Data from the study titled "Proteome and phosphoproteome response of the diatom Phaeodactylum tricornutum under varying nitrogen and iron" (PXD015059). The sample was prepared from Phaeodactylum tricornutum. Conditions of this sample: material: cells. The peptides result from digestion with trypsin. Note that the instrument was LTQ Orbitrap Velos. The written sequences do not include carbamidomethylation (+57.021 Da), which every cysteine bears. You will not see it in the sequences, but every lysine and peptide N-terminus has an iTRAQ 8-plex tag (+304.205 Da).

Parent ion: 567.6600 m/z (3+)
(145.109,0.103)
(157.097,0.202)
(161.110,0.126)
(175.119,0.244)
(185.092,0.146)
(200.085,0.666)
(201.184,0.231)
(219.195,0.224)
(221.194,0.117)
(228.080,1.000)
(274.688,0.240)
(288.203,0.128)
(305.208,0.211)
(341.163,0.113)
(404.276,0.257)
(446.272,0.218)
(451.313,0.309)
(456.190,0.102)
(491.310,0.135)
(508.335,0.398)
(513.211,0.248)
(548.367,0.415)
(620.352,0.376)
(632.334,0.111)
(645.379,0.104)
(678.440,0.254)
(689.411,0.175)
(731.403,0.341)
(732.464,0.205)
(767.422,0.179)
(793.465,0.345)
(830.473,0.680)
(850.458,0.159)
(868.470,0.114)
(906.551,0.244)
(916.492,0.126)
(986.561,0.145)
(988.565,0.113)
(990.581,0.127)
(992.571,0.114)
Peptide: SVEFTTPSPK
Certainty: firm, 99%
Modifications: only the fixed ones; Theoretical neutral mass: 1699.9606 Da; Share of listed intensity explained: 20%; Cleavages seen: 6 of 9; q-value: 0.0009; From protein: Uncharacterized protein (PTTT1_LOCUS40132, A0A8J9SDP1)
Assigned peaks: y1 at 451.313 | y2 at 548.367 | y2 2+ at 274.688 | b2 at 491.310 | b3 at 620.352 | b4 at 767.422 | b5 at 868.470 | b5-H2O at 850.458